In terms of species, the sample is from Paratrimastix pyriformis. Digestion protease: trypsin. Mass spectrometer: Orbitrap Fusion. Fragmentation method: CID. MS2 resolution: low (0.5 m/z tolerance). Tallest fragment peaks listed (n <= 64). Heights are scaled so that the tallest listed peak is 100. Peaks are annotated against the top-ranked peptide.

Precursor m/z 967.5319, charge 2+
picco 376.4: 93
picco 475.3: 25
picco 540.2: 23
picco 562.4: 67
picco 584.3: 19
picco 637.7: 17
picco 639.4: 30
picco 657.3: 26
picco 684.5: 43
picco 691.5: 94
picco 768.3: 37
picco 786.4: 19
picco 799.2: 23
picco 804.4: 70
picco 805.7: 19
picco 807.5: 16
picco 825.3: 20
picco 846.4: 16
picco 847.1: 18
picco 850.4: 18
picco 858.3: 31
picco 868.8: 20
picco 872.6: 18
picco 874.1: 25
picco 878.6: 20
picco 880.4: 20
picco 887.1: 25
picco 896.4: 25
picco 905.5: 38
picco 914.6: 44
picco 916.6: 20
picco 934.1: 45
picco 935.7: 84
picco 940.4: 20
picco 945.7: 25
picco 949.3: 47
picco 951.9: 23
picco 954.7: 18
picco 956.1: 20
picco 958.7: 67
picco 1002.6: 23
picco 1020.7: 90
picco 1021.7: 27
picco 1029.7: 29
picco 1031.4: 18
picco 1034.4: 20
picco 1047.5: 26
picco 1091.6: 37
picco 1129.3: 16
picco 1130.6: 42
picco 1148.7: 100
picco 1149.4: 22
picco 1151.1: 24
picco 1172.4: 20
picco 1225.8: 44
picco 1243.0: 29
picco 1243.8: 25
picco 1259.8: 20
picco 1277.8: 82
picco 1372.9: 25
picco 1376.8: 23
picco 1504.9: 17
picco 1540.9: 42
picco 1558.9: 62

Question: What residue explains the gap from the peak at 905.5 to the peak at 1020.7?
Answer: The observed gap, 115.2, agrees with the residue mass of aspartate (D), 115.0.

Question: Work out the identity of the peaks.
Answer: y1 (376.4) | y2 (475.3) | y3 (562.4) | y4 (691.5) | y5 (804.4) | y6 (905.5) | y7 (1020.7) | y8 (1091.6) | y9 (1148.7) | y10 (1277.8) | y11 (1376.8) | b6 (657.3) | b7 (786.4) | b9 (914.6) | b10 (1029.7) | b11 (1130.6) | b13 (1372.9) | b15 (1558.9) | y7-H2O (1002.6) | b9-H2O (896.4) | b6-H2O or y10^2 (639.4) | precursor-H2O^2 (958.7) | y7 M+1 (1021.7)

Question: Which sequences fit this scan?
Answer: {"TITLEVEGADTIESVK[+229.1629]": "almost certain"}